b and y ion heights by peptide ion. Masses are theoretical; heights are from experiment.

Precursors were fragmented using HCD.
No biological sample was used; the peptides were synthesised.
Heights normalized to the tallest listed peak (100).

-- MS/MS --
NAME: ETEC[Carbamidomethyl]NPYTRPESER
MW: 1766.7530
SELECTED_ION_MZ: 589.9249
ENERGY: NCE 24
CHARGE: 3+
m/z (Th) | RA | Ion
175.119 | 1 | y1
231.098 | 3 | b2
309.148 | 1 | y5++
360.140 | 1 | b3
387.199 | 6 | y6++
391.194 | 1 | y3
437.723 | 7 | y7++
519.254 | 7 | y8++
520.171 | 1 | b4
567.781 | 100 | y9++
617.289 | 6 | y5
624.802 | 41 | y10++
634.214 | 1 | b5
704.817 | 35 | y11++
769.339 | 25 | y12++
819.862 | 3 | y13++

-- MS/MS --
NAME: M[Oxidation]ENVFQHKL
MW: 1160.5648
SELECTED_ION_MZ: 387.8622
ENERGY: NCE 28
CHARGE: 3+
m/z (Th) | RA | Ion
132.102 | 25 | y1
199.132 | 11 | y3++
260.197 | 59 | y2
263.161 | 13 | y4++
277.085 | 27 | b2
336.695 | 100 | y5++
386.229 | 28 | y6++
391.128 | 26 | b3
397.256 | 99 | y3
443.251 | 20 | y7++
490.197 | 27 | b4
507.772 | 14 | y8++
525.314 | 34 | y4
672.383 | 58 | y5
765.324 | 4 | b6
771.451 | 10 | y6

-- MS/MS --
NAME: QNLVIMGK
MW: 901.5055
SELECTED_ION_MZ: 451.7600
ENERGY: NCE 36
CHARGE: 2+
m/z (Th) | RA | Ion
147.113 | 28 | y1
204.134 | 100 | y2
243.109 | 10 | b2
335.175 | 81 | y3
356.193 | 8 | b3
448.259 | 46 | y4
547.327 | 17 | y5
660.411 | 6 | y6
774.454 | 2 | y7

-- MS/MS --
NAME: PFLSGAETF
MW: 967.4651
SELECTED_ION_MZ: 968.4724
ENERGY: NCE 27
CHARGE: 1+
m/z (Th) | RA | Ion
166.086 | 3 | y1
245.128 | 66 | b2
267.134 | 11 | y2
358.213 | 57 | b3
396.177 | 5 | y3
445.245 | 47 | b4
502.266 | 20 | b5
524.235 | 2 | y5
573.303 | 62 | b6
611.267 | 26 | y6
702.346 | 100 | b7
724.351 | 23 | y7
803.393 | 67 | b8
871.420 | 5 | y8

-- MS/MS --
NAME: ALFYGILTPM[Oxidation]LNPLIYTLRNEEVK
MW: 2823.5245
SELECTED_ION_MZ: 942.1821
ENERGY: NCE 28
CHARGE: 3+
m/z (Th) | RA | Ion
147.113 | 4 | y1
185.128 | 11 | b2
246.181 | 4 | y2
332.197 | 20 | b3
495.260 | 3 | b4
552.282 | 15 | b5
665.366 | 13 | b6
778.450 | 7 | b7
879.497 | 8 | b8
924.998 | 3 | y15++
973.524 | 100 | y16++
1024.048 | 56 | y17++
1080.590 | 51 | y18++
1137.132 | 11 | y19++
1165.643 | 30 | y20++
1247.175 | 6 | y21++
1320.709 | 4 | y22++
1474.826 | 7 | y12

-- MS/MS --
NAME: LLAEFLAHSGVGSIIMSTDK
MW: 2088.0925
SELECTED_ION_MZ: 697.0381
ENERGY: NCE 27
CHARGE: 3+
m/z (Th) | RA | Ion
147.113 | 14 | y1
227.175 | 77 | b2
298.213 | 10 | b3
363.187 | 8 | y3
450.219 | 9 | y4
581.260 | 20 | y5
694.344 | 23 | y6
701.853 | 9 | y14++
831.930 | 23 | y16++
894.460 | 8 | y8
896.451 | 19 | y17++
931.969 | 100 | y18++
951.482 | 21 | y9
988.512 | 15 | y19++
1107.571 | 8 | y11
1194.604 | 9 | y12

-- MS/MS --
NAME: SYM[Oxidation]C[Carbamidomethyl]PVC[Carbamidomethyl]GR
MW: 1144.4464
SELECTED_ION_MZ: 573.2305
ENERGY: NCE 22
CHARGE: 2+
m/z (Th) | RA | Ion
232.140 | 11 | y2
251.103 | 16 | b2
392.171 | 13 | y3
398.138 | 16 | b3
448.183 | 100 | y7++
529.714 | 6 | y8++
558.169 | 18 | b4
588.292 | 65 | y5
748.323 | 64 | y6
895.358 | 33 | y7
914.320 | 5 | b7

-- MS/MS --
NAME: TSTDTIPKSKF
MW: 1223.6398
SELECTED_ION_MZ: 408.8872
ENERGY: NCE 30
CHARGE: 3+
m/z (Th) | RA | Ion
166.086 | 17 | y1
189.087 | 30 | b2
290.135 | 2 | b3
294.181 | 8 | y2
303.684 | 20 | y5++
360.226 | 1 | y6++
381.213 | 16 | y3
405.162 | 12 | b4
410.750 | 4 | y7++
468.263 | 8 | y8++
506.209 | 4 | b5
509.308 | 8 | y4
518.787 | 10 | y9++
562.303 | 8 | y10++
606.361 | 100 | y5
719.445 | 9 | y6
820.493 | 8 | y7
935.520 | 8 | y8

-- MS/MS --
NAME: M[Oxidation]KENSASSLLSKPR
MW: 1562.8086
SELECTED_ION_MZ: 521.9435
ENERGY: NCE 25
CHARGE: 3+
m/z (Th) | RA | Ion
175.119 | 6 | y1
244.153 | 6 | y4++
272.172 | 18 | y2
276.138 | 12 | b2
300.695 | 21 | y5++
339.150 | 3 | b6++
357.237 | 10 | y6++
382.666 | 4 | b7++
400.267 | 15 | y3
400.753 | 17 | y7++
405.180 | 6 | b3
426.182 | 7 | b8++
444.269 | 14 | y8++
479.788 | 6 | y9++
482.724 | 15 | b9++
487.299 | 100 | y4
523.304 | 6 | y10++
539.266 | 6 | b10++
580.325 | 25 | y11++
600.383 | 65 | y5
606.255 | 7 | b5
644.846 | 69 | y12++
646.829 | 3 | b12++
677.292 | 7 | b6
708.894 | 7 | y13++
713.467 | 16 | y6
764.324 | 7 | b7
800.499 | 10 | y7
851.356 | 19 | b8
887.531 | 12 | y8
964.440 | 16 | b9

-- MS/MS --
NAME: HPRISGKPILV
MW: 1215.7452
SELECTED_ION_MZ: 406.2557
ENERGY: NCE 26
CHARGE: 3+
m/z (Th) | RA | Ion
118.086 | 24 | y1
196.114 | 1 | b3++
231.170 | 30 | y2
235.119 | 3 | b2
388.730 | 17 | b7++
437.256 | 17 | b8++
441.307 | 2 | y4
491.824 | 2 | y9++
493.798 | 57 | b9++
540.350 | 100 | y10++
550.340 | 20 | b10++
648.358 | 2 | b6
776.453 | 16 | b7

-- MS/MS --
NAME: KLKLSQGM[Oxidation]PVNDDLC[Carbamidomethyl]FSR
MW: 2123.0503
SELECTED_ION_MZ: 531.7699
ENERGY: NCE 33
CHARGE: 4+
m/z (Th) | RA | Ion
175.119 | 41 | y1
205.113 | 3 | y3++
242.186 | 7 | b2
262.151 | 25 | y2
285.129 | 17 | y4++
301.509 | 6 | b8+++
341.671 | 7 | y5++
366.883 | 1 | b10+++
370.281 | 3 | b3
378.242 | 9 | b7++
409.219 | 73 | y3
451.760 | 34 | b8++
483.365 | 4 | b4
500.286 | 8 | b9++
519.276 | 1 | b14+++
549.821 | 15 | b10++
569.250 | 100 | y4
570.397 | 1 | b5
606.842 | 6 | b11++
664.356 | 6 | b12++
665.992 | 1 | y17+++
682.334 | 19 | y5
698.456 | 2 | b6
721.869 | 22 | b13++
755.477 | 2 | b7
778.411 | 2 | b14++
797.361 | 5 | y6
902.513 | 9 | b8
912.388 | 4 | y7
1026.431 | 10 | y8
1098.634 | 1 | b10

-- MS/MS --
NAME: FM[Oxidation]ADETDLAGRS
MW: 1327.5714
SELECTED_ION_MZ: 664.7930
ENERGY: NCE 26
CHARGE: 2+
m/z (Th) | RA | Ion
295.111 | 27 | b2
319.172 | 10 | y3
390.210 | 10 | y4
481.175 | 7 | b4
503.294 | 10 | y5
591.259 | 10 | y11++
610.218 | 5 | b5
618.321 | 8 | y6
719.368 | 19 | y7
848.411 | 17 | y8
963.438 | 19 | y9
1034.475 | 100 | y10

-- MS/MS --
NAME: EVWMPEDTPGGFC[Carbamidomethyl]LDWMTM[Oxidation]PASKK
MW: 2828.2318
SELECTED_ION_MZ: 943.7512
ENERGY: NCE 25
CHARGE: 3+
m/z (Th) | RA | Ion
229.118 | 8 | b2
415.198 | 54 | b3
530.330 | 8 | y5
546.238 | 10 | b4
677.365 | 2 | y6
778.413 | 2 | y7
909.453 | 5 | y8
921.423 | 17 | y16++
971.947 | 6 | y17++
1029.460 | 5 | y18++
1095.533 | 5 | y9
1142.508 | 100 | y20++
1199.504 | 2 | b11
1208.028 | 12 | y21++
1301.068 | 5 | y22++